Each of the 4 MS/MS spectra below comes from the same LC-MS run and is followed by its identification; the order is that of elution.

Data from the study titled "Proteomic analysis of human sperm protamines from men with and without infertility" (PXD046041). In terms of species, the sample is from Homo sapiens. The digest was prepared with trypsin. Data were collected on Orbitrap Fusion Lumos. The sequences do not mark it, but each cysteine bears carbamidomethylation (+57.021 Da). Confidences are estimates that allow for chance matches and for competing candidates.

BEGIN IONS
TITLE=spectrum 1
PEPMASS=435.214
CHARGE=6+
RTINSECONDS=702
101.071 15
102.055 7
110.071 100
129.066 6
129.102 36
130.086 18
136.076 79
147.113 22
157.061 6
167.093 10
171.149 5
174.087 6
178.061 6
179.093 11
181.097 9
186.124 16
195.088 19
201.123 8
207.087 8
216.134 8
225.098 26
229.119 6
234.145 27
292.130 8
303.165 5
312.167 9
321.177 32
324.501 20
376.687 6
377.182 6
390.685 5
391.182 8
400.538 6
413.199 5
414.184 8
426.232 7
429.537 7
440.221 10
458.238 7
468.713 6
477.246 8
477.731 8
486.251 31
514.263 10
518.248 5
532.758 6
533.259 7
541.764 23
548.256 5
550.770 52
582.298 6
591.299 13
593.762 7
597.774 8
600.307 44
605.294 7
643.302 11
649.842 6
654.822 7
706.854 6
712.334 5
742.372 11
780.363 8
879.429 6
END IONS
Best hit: NSHQNKGHYQNVVEVREEHSSK, 90%
Chemical formula: C108H168N38O38; Calculated monoisotopic mass: 2605.2382 Da; Taxon: Homo sapiens; Observed mass: 2605.240 Da
Assigned peaks:
101.071 immonium Q
102.055 immonium E
110.071 immonium H
129.102 y1-H2O
130.086 y1-NH3
136.076 immonium Y
147.113 y1
167.093 GH-CO internal
174.087 a2
186.124 KG internal
195.088 GH internal
201.123 VE-CO internal
216.134 y2-H2O
225.098 b4-H2O++
229.119 VE internal
234.145 y2
292.130 YQ internal
303.165 y3-H2O
321.177 y3
324.501 y8+++
400.538 y10+++
440.221 y4-H2O
458.238 y4
477.246 y8-H2O++
477.731 y8-NH3++
486.251 y8++
514.263 y13+++
541.764 y9-H2O++
550.770 y9++
591.299 y10-H2O++
597.774 b10++
600.307 y10++
649.842 y11++
706.854 y12++

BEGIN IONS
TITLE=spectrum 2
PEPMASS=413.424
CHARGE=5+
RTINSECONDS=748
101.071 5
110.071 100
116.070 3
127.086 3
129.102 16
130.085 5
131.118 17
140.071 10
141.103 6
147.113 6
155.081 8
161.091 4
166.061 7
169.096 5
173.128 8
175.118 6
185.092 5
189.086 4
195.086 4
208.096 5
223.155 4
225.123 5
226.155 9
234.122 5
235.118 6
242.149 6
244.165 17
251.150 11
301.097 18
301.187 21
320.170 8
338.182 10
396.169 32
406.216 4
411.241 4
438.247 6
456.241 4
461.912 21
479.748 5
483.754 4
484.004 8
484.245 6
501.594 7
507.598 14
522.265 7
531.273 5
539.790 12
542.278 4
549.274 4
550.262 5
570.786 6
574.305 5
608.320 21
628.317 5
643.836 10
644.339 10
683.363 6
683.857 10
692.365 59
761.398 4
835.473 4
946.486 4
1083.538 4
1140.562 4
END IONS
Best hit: LQTSLHPAHQDRLQHGPK, 99%
Chemical formula: C89H143N31O26; Calculated monoisotopic mass: 2062.0821 Da; Taxon: Homo sapiens; Observed mass: 2062.084 Da
Assigned peaks:
101.071 immonium Q
110.071 immonium H
127.086 GP-CO internal
129.102 y1-H2O
130.085 y1-NH3
141.103 PA-CO internal
147.113 y1
155.081 GP internal
161.091 TS-CO internal
169.096 PA internal
189.086 TS internal
195.086 HG internal
223.155 LH-CO internal
225.123 b2-NH3
226.155 y2-H2O
235.118 HP internal
242.149 b2
244.165 y2
251.150 LH internal
301.187 y3
320.170 SLH-H2O internal
338.182 SLH internal
438.247 y4
461.912 y12+++
507.598 y13+++
531.273 y9-NH3++
539.790 y9++
549.274 y5-NH3
574.305 y15+++
608.320 y10++
643.836 y11++
644.339 y11++ 13C
683.363 y12-H2O++
683.857 b12-H2O++
692.365 y12++

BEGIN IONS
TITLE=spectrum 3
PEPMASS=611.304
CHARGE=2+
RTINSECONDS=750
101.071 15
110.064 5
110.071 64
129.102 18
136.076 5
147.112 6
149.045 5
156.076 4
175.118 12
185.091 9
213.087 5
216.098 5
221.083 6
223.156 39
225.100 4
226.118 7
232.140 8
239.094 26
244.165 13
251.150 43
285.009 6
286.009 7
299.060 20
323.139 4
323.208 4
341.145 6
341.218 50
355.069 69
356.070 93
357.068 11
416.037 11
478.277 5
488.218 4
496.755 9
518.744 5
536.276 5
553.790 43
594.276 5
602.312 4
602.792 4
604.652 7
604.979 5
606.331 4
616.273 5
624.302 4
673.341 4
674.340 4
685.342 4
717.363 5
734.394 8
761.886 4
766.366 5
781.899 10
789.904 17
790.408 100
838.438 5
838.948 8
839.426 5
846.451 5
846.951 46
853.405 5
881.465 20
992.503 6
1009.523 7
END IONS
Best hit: DPQFQQHPPK, 99%
Chemical formula: C55H80N16O16; Calculated monoisotopic mass: 1220.5938 Da; Taxon: Homo sapiens; Observed mass: 1220.593 Da
Assigned peaks:
101.071 immonium Q
110.071 immonium H
129.102 y1-H2O
147.112 y1
185.091 a2
213.087 b2
244.165 y2
323.139 b3-H2O
323.208 y3-H2O
341.145 b3
341.218 y3
478.277 y4
488.218 b4
496.755 y8-NH3++
553.790 y9++
602.792 p-NH3++
606.331 y5
616.273 b5
717.363 y6-NH3
734.394 y6
766.366 PQFQQH internal
881.465 y7
992.503 y8-NH3
1009.523 y8

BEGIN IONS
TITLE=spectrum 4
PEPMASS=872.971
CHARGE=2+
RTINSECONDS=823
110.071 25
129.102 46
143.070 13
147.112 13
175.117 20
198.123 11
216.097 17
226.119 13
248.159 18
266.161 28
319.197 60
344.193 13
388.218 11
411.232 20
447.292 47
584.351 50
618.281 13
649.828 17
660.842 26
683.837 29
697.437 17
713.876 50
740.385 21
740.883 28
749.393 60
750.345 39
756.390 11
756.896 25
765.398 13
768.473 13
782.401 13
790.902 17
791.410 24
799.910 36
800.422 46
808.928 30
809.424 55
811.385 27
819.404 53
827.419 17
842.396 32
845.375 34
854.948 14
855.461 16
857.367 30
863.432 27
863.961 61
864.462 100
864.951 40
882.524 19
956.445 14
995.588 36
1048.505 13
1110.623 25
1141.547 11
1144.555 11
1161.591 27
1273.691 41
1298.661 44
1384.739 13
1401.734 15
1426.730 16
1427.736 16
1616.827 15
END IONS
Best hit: KSQQYDLNALHKATK, 99%
Chemical formula: C76H125N23O24; Calculated monoisotopic mass: 1743.9268 Da; Taxon: Homo sapiens; Observed mass: 1743.927 Da
Assigned peaks:
110.071 immonium H
129.102 y1-H2O
147.112 y1
198.123 b2-H2O
216.097 SQ internal
248.159 y2
266.161 HK internal
319.197 y3
344.193 b3
447.292 y4
584.351 y5
618.281 b5-NH3
649.828 b11++
697.437 y6
713.876 b12++
740.385 b13-H2O++
740.883 b13-NH3++
749.393 b13++
750.345 b6
756.390 y13-H2O++
756.896 y13-NH3++
765.398 y13++
768.473 y7
790.902 b14-H2O++
791.410 b14-NH3++
799.910 b14++
800.422 y14-NH3++
808.928 y14++
809.424 y14++ 13C
863.432 b7
863.961 p-H2O++
864.462 p-NH3++
882.524 y8
995.588 y9
1048.505 b9
1110.623 y10
1144.555 b10-NH3
1161.591 b10
1273.691 y11
1298.661 b11
1384.739 y12-NH3
1401.734 y12
1426.730 b12
1427.736 b12 13C
1616.827 y14